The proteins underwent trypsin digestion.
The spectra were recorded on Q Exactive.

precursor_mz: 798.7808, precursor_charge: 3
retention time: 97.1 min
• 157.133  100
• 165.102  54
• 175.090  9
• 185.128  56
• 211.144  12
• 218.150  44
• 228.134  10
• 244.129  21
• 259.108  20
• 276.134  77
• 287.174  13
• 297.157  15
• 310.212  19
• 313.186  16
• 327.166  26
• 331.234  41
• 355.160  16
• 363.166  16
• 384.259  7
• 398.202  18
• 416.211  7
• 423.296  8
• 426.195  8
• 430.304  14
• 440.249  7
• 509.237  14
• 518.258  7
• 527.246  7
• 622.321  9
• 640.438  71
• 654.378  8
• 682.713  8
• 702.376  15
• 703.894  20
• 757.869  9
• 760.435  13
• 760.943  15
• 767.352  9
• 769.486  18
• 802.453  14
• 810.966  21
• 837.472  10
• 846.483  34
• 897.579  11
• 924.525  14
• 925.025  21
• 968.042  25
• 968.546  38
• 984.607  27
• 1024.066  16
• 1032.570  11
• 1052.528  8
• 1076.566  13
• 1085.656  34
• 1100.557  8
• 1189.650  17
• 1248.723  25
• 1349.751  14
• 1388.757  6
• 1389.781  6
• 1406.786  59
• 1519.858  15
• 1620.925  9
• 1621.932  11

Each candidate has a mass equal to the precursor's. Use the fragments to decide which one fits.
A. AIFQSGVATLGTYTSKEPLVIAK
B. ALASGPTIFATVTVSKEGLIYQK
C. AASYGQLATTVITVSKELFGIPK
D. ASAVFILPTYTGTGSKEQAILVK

Candidate A: AIFQSGVATLGTYTSKEPLVIAK. Totals of matched b and y ions: 21 for A, 2 for B, 0 for C and 0 for D.

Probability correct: 0.99
Identified fragments:
157.133	a2
276.134	int(FQ)
640.438	y6
1406.786	y13
185.128	b2
218.150	y2
331.234	y3
968.546	y19++ iso1
846.483	y16++
1085.656	y10
984.607	y9
968.042	y19++
1248.723	y11
810.966	y15++
925.025	y18++ iso1
244.129	int(SGV)
703.894	y13++
310.212	int(PLV)
769.486	y7
363.166	int(FQS)
1519.858	y14
760.943	y14++ iso1
430.304	y4
924.525	y18++
802.453	y15-NH3++
1349.751	y12
760.435	y14++
211.144	int(PL)
1032.570	b20++
897.579	y8
1621.932	y15 iso1
228.134	int(GVA)
837.472	y16-H2O++
1620.925	y15
423.296	int(PLVI)
1389.781	y13-NH3
1388.757	y13-H2O